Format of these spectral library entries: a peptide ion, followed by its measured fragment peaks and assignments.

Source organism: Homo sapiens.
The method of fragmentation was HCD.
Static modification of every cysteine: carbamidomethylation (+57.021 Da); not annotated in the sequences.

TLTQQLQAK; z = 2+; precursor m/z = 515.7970
[
119.08 2
120.08 2
128.11 1
129.10 5 [y1-H2O]
130.09 3 [y1-NH3]
136.08 2
143.12 4
147.11 7 [y1]
169.13 2
173.13 44
175.12 7
187.14 100 [a2]
195.08 3
197.13 2 [b2-H2O]
200.14 1 [y2-H2O]
201.12 14 [y2-NH3]
203.12 2
212.10 4 [TQ-H2O internal]
215.14 34 [b2]
218.15 11 [y2]
227.07 1
230.11 10 [TQ internal]
242.15 2 [QL internal]
244.09 5
274.19 2
298.18 2 [b3-H2O]
316.15 4
316.19 5 [b3]
328.20 3 [y3-H2O]
329.18 4 [y3-NH3]
346.21 8 [y3]
353.18 2
358.17 3 [TQQ internal]
359.12 3
369.69 2
370.21 2 [QQL internal]
399.73 3 [y7-H2O++]
408.73 3 [y7++]
459.29 14 [y4]
470.31 30
471.25 2 [LTQQ internal]
498.79 1
506.79 5 [p-H2O++]
569.34 3
570.32 6 [y5-NH3]
572.31 2 [b5]
585.33 7
587.35 23 [y5]
670.36 1
697.39 3
698.39 8 [y6-NH3]
713.39 7
715.41 16 [y6]
753.35 4
798.45 2 [y7-H2O]
799.45 2
816.46 71 [y7]
828.42 20
]
P(correct): 99%

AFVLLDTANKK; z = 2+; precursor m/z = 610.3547
[
110.07 9
120.08 49 [F immonium]
129.10 33 [y1-H2O]
130.09 5 [y1-NH3]
136.08 35
143.12 6
147.11 14 [y1]
171.11 14
175.12 7
185.16 8 [VL-CO internal]
187.14 7
191.12 69 [a2]
197.13 6
199.18 13
213.16 8 [VL internal]
219.09 5
219.11 100 [b2]
219.15 6
221.08 4
226.12 5
239.09 17
244.17 4
258.14 4
273.16 7
275.21 4 [y2]
283.14 18
285.01 9
299.06 26
299.17 9
311.14 5
318.18 78 [b3]
355.07 90
373.08 5
389.25 6 [y3]
430.24 5
431.26 8 [b4]
436.26 7
451.27 16
451.77 17 [y8++]
460.29 5 [y4]
496.98 6
501.30 14 [y9++]
515.79 16
526.64 4
547.32 7
550.34 8
561.33 30 [y5]
574.84 7 [y10++]
583.33 4
602.32 5
659.34 4 [y6-NH3]
676.36 54 [y6]
678.39 21
710.39 6
789.44 83 [y7]
797.42 24
807.43 30
885.52 5
902.53 79 [y8]
911.45 31
920.52 32
984.58 5 [y9-NH3]
1001.60 36 [y9]
1031.55 6
]
P(correct): 99%

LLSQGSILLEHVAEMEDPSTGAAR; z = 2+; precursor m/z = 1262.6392
[
175.12 3 [y1]
199.18 2 [a2]
227.17 2 [b2]
249.16 2
273.12 1 [SQG internal]
277.15 2
371.23 2 [GSIL internal]
374.21 2 [y4]
406.19 2
455.22 2
482.26 2 [b5-NH3]
551.29 2
568.31 6 [b6-H2O]
586.32 4 [b6]
641.34 2 [y7-H2O]
642.32 2 [y7-NH3]
659.35 100 [y7]
663.38 2
664.37 2
681.39 6 [b13++]
699.40 4 [b7]
774.37 6 [y8]
794.47 2 [b8-H2O]
812.49 3 [b8]
903.42 4 [y9]
913.43 1 [y17++]
925.57 2 [b9]
969.97 2 [y18++]
1013.50 1 [y19++]
1034.46 9 [y10]
1042.02 4 [y20++]
1054.62 2 [b10]
1097.53 2 [y21-NH3++]
1098.02 2
1149.56 7 [y22++]
1163.48 5 [y11]
1191.67 6 [b11]
1234.53 20 [y12]
1253.65 5 [p-H2O++]
1254.14 9 [p-NH3++]
1290.74 8 [b12]
1333.60 8 [y13]
1361.77 3 [b13]
1441.60 3
1442.59 6
1470.67 14 [y14]
1490.82 4 [b14]
1582.67 1 [y15-NH3]
1599.71 10 [y15]
1622.81 1
1712.79 8 [y16]
1750.89 2 [b16]
1751.92 3
1825.88 6 [y17]
1827.84 2
1865.92 19 [b17]
]
P(correct): 99%

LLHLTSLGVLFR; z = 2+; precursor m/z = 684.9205
[
110.07 34 [H immonium]
120.08 3 [F immonium]
136.08 5
138.07 3
158.09 2 [y1-NH3]
166.06 1
172.12 32
175.12 15 [y1]
178.13 3
199.18 5 [a2]
201.12 2 [SL internal]
215.14 3 [LT internal]
217.14 87
223.16 15 [LH-CO internal]
234.12 3
245.13 12
251.15 30 [LH internal]
255.15 4
258.14 2 [SLG internal]
274.19 3
276.10 9
279.14 3
283.15 3
300.15 3
305.16 3 [y2-NH3]
320.24 1
332.16 5
346.22 10 [b3-H2O]
352.13 1
364.23 45 [b3]
371.17 3
387.27 7
389.18 3
392.23 3
435.27 2 [y3]
439.16 3
444.23 6
477.32 5 [b4]
516.31 2
552.25 2
562.83 11 [y10-H2O++]
571.84 29 [y10++]
573.33 32
591.36 11 [y5]
628.38 3 [y11++]
666.36 5
667.41 2
704.45 5 [y6]
779.44 4
791.48 16 [y7]
849.48 34
874.51 3 [y8-H2O]
892.52 70 [y8]
926.52 3
980.52 10
987.60 2 [y9-H2O]
1005.61 47 [y9]
1037.54 20
1106.56 3
1124.58 100
1125.33 2
1128.56 3
1142.67 9 [y10]
1237.66 5
]
P(correct): 99%

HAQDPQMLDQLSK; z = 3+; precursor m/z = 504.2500
[
110.07 10 [H immonium]
115.09 7
120.08 33
129.10 17 [y1-H2O]
130.09 4 [y1-NH3]
136.08 4
147.11 11 [y1]
149.04 2
181.11 2 [a2]
186.09 7
197.13 3
201.12 2 [LS internal]
209.10 25 [b2]
215.14 15
216.13 2 [y2-H2O]
217.14 4
226.12 22 [PQ internal]
230.65 2
234.14 15 [y2]
243.13 2
244.09 11 [QD internal]
249.12 14
261.19 2
272.17 3
277.12 11
283.64 3
299.06 4
315.13 2 [AQD internal]
319.15 11 [b3-H2O]
330.64 3 [b6-NH3++]
337.16 4 [b3]
339.15 2 [b6++]
347.23 2 [y3]
352.19 2
357.17 10 [LDQ internal]
358.16 8
394.01 2
394.40 2
418.99 3
434.18 4 [b4-H2O]
435.16 3 [b4-NH3]
440.69 11
452.19 100 [b4]
457.28 4 [y4-H2O]
458.26 4 [y4-NH3]
474.18 3
475.29 12 [y4]
498.20 4
553.72 4
562.72 3
566.27 9
589.21 16
590.31 23 [y5]
595.29 2
619.26 12
674.78 2
677.30 28 [b6]
703.40 27 [y6]
791.32 3 [b7-NH3]
808.34 6 [b7]
834.44 16 [y7]
880.37 4
945.47 3 [y8-NH3]
995.41 4
]
P(correct): 99%